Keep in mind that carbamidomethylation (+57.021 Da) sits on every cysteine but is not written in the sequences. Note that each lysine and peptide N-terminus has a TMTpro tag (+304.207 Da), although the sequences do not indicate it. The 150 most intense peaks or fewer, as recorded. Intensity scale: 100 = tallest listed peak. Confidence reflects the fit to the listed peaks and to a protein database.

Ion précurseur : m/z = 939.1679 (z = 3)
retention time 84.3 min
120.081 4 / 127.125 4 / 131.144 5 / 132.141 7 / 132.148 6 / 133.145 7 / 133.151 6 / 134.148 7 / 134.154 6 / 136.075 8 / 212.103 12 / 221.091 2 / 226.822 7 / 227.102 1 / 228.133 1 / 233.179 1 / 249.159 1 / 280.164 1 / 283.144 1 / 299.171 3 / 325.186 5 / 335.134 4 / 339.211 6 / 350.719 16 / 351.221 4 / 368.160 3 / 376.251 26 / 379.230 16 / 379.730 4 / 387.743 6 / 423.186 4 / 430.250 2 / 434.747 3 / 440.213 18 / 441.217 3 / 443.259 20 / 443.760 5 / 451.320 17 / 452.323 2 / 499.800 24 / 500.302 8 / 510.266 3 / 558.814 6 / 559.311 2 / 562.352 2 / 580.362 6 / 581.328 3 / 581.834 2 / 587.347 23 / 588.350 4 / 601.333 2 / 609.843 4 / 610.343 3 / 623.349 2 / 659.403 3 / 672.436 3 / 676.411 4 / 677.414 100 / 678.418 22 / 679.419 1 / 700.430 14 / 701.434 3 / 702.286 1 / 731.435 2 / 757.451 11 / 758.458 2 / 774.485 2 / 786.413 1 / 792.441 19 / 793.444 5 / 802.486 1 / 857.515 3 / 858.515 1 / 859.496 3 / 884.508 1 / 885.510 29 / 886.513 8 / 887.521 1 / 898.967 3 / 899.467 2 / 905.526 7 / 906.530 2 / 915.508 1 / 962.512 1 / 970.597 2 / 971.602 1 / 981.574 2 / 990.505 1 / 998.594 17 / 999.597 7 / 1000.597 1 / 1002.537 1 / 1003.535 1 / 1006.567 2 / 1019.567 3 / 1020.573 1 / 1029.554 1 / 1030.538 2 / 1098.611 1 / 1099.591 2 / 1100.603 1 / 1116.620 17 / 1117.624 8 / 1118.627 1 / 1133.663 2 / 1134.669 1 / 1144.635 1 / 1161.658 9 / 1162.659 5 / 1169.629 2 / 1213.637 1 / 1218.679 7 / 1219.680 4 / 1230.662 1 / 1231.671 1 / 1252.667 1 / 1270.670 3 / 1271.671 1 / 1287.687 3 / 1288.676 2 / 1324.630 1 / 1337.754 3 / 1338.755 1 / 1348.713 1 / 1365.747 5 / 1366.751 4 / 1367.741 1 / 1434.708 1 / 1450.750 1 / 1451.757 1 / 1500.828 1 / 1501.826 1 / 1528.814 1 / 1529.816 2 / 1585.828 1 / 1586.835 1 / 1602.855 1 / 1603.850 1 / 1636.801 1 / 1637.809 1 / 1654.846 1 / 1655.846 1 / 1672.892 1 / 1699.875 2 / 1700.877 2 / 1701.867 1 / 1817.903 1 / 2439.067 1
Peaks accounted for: 451.320: y1 +K, 580.362: y2 +E, 677.414: y3 +P, 339.211: y3(2+), 792.441: y4 +D, 905.526: y5 +L, 1019.567: y6 +N, 1116.620: y7 +P, 558.814: y7(2+), 1230.662: y8 +N, 1287.687: y9 +G, 1450.750: y10 +Y, 1654.846: y12 +GF, 1817.903: y13 +Y, 376.251: b1 +A, 587.347: b3 +PN, 700.430: b4 +L, 757.451: b5 +G, 885.510: b6 +Q, 998.594: b7 +L, 1161.658: b8 +Y, 1218.679: b9 +G, 1365.747: b10 +F, 1528.814: b11 +Y, 1585.828: b12 +G, 1699.875: b13 +N, 562.352: y2-H2O, 659.403: y3-H2O, 1002.537: y6-NH3, 1098.611: y7-H2O, 1099.591: y7-NH3, 1213.637: y8-NH3, 981.574: b7-NH3, 1144.635: b8-NH3, 1348.713: b10-NH3, 672.436: a4, 857.515: a6, 970.597: a7, 1133.663: a8, 1337.754: a10, 212.103: int PN, 221.091: int YG, 227.102: int PE, 228.133: int NL, 299.171: int LGQ, 325.186: int PNL, 335.134: int YGN, 368.160: int YGF, 440.213: int PNLD, 510.266: int PNLGQ, 623.349: int PNLGQL, 120.081: Imm-F, 136.075: Imm-Y, 127.125: tag reporter, 131.144: tag reporter, 132.141: tag reporter, 132.148: tag reporter, 133.145: tag reporter, 133.151: tag reporter, 134.148: tag reporter, 134.154: tag reporter, 441.217: int PNLD isotope, 452.323: y1 isotope, 559.311: y7(2+) isotope, 588.350: b3 isotope, 678.418: y3 isotope, 679.419: y3 2nd isotope, 701.434: b4 isotope, 758.458: b5 isotope, 793.444: y4 isotope, 858.515: a6 isotope, 886.513: b6 isotope, 887.521: b6 2nd isotope, 906.530: y5 isotope, 971.602: a7 isotope, 999.597: b7 isotope, 1000.597: b7 2nd isotope, 1003.535: y6-NH3 isotope, 1020.573: y6 isotope, 1100.603: y7-NH3 isotope, 1117.624: y7 isotope, 1118.627: y7 2nd isotope, 1134.669: a8 isotope, 1162.659: b8 isotope, 1219.680: b9 isotope, 1231.671: y8 isotope, 1338.755: a10 isotope, 1366.751: b10 isotope, 1451.757: y10 isotope, 1529.816: b11 isotope, 1586.835: b12 isotope, 1655.846: y12 isotope, 1700.877: b13 isotope, 1701.867: b13 2nd isotope
Peptide: APNLGQLYGFYGNPNLDPEK (99%)
Chemical formula: C117[13C]14H197N27[15N]4O37
Monoisotopic mass: 2814.4838 Da
Mass error: -0.7 ppm
Explained intensity: 76%
Cleavages seen: 18 of 19
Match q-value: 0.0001
Neutral mass: 2814.482 Da

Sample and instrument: Digestion was done with trypsin. MS used: Orbitrap Fusion Lumos.